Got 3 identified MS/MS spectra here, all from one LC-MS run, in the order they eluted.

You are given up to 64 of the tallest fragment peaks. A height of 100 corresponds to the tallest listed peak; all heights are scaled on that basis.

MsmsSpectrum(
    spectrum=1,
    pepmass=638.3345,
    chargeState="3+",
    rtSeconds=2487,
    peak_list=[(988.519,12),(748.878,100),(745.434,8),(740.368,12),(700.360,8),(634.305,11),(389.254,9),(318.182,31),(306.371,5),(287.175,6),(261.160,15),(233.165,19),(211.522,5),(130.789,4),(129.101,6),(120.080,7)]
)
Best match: LFGVPGGPAENENGALKSR
Chance of being right: 90%
Not ruled out: none close
Formula: C83H133N25O27
Mass error: +0.7 ppm
Backbone bonds with an ion: 5 of 18
Fragment assignments:
748.878	y15++
318.182	b3
233.165	a2
261.160	b2
740.368	y15-NH3++
988.519	y9
745.434	y7
120.080	immonium F

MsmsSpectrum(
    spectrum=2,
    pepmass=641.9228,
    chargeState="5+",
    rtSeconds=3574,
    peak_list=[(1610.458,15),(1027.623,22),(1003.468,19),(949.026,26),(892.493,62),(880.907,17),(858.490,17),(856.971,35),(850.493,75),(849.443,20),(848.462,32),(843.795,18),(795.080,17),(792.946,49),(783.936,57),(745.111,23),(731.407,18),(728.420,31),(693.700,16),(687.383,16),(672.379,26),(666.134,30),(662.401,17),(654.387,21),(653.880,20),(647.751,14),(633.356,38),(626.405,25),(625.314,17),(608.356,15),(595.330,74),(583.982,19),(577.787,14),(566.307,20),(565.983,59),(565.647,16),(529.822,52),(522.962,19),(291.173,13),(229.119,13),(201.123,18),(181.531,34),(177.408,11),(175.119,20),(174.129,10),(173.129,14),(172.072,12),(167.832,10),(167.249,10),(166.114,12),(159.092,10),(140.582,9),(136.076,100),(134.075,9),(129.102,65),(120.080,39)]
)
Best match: YKDLEQQDC[Carbamidomethyl]EIAQEIQEKLAIEAERR
Chance of being right: 90%
Not ruled out: none close
Formula: C135H221N39O49S
Mass error: +1.7 ppm
Backbone bonds with an ion: 7 of 25
Fragment assignments:
136.076	immonium Y
595.330	y15+++
892.493	y15++
783.936	y13-H2O++
792.946	y13++
856.971	y14++
848.462	y14-NH3++
728.420	y12++
949.026	y16++
175.119	y1
166.114	y2++

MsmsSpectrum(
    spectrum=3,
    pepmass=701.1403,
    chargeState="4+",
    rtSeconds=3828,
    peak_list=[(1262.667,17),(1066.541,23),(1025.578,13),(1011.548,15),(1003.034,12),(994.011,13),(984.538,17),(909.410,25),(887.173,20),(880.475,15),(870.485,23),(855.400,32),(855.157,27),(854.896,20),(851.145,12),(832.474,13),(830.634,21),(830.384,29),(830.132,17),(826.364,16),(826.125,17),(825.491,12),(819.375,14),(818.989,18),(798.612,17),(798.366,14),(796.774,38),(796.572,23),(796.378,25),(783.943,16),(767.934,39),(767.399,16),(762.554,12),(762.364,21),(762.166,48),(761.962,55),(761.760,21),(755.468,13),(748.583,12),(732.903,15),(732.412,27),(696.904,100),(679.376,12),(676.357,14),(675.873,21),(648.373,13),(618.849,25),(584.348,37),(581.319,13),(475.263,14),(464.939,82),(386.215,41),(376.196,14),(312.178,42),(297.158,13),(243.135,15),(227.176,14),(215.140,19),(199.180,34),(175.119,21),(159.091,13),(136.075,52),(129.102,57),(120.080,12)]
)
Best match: ELIKVLEEANQAINPKLMQLVDHR
Chance of being right: 90%
Not ruled out: none close
Formula: C123H209N35O37S
Mass error: +1.8 ppm
Backbone bonds with an ion: 9 of 23
Fragment assignments:
312.178	y2
767.934	y13++
732.412	y12++
618.849	y10++
675.873	y11++
175.119	y1
215.140	a2
243.135	b2
880.475	y15-NH3++
1011.548	y8
1025.578	b9

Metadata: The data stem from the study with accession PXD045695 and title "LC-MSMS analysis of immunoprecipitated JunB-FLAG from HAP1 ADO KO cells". Material from Homo sapiens was analysed. The study asks whether N-terminal cysteine proteins are acetylated by NatA or oxidised by the oxygen-sensing enzyme ADO. Here, FLAG-tagged JunB was immunoprecipitated from ADO knockout HAP1 cells treated with control siRNA or siRNA against NAA10 or NAA20, with two biological replicates each. The JunB N-terminal acetylation status was then determined by LC-MS/MS. Recorded for this sample: strain: HAP1; material: cells; genotype: ADO knockout, transfected with JUNB-FLAG plasmid; health: chronic myelogenous leukemia derived cell line; treatment: non-targeting control siRNA; dose: 25 nM siRNA; medium: IMDM; extract: JUNB-FLAG immunoprecipitation (Flag-Trap), Arg-C digest. The peptide ions were fragmented by HCD; the mass spectrometer was Orbitrap Eclipse.